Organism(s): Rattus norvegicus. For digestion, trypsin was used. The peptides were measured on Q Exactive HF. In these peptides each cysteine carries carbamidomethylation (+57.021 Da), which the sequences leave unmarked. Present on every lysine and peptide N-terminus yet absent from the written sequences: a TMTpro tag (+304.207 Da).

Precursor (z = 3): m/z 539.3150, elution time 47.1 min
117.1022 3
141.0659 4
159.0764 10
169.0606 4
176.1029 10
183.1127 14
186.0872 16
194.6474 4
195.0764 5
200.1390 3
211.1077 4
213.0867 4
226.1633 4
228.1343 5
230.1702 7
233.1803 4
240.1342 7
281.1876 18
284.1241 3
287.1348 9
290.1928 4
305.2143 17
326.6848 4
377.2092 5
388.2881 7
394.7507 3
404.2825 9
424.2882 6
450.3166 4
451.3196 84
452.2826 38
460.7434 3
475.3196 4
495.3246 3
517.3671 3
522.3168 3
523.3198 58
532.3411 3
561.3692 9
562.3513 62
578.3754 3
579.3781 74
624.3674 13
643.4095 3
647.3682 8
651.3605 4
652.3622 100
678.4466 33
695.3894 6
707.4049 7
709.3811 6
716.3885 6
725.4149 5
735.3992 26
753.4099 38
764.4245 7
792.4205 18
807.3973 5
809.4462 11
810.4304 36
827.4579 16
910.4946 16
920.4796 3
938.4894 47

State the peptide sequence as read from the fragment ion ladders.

With m/z 539.3150 and charge 3+, the precursor has a neutral mass of 1614.923 Da.

y series, read from the C-terminus, beginning at water plus a proton (19.018):
y1 451.3196: +432.3018 = K(+304.21)
y2 579.3781: +128.0585 = Q
y3 678.4466: +99.0685 = V
Subtract the last y ion from the whole peptide (MH+): 937.48 = a gap of unknown composition

b ladder, read from the N-terminal end, beginning with a proton (1.007):
b1 452.2826: +451.2753 = F with the terminal +304.21
b2 523.3198: +71.0372 = A
b3 652.3622: +129.0424 = E
b4 753.4099: +101.0477 = T
b5 810.4304: +57.0205 = G
b6 938.4894: +128.0590 = Q
From the last b ion up to MH+ less water: 659.43 = a gap of unknown composition

The peptide matched here is FAETGQVQK; its mass is calculated as 1614.923 Da.

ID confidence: 99%
Fragment assignments:
- 451.3196: y1
- 226.1633: y1 2+
- 579.3781: y2
- 290.1928: y2 2+
- 678.4466: y3
- 452.2826: b1
- 523.3198: b2
- 652.3622: b3
- 753.4099: b4
- 810.4304: b5
- 938.4894: b6
- 561.3692: y2-H2O
- 562.3513: y2-NH3
- 735.3992: b4-H2O
- 792.4205: b5-H2O
- 920.4796: b6-H2O
- 424.2882: a1
- 495.3246: a2
- 624.3674: a3
- 725.4149: a4
- 910.4946: a6
- 141.0659: int. TG-H2O
- 159.0764: int. TG
- 186.0872: int. GQ
- 200.1390: int. QV-CO
- 228.1343: int. QV
- 287.1348: int. TGQ
- 305.2143: tag ion